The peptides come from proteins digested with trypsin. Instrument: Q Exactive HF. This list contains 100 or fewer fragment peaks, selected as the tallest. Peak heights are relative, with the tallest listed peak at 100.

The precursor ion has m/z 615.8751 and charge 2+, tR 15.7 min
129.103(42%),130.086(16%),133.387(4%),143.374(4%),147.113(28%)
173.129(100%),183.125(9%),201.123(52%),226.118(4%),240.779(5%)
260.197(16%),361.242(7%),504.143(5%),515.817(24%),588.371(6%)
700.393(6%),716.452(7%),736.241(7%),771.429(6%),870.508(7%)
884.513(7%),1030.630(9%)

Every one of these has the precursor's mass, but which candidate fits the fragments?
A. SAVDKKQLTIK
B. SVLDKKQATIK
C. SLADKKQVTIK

(C)

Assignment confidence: 0.99
Peak labels: 129.103 -> y1-H2O | 130.086 -> y1-NH3 | 147.113 -> y1 | 173.129 -> a2 | 201.123 -> b2 | 260.197 -> y2 | 361.242 -> y3 | 515.817 -> y9^2+ | 588.371 -> y5 | 771.429 -> b7 | 870.508 -> b8 | 1030.630 -> y9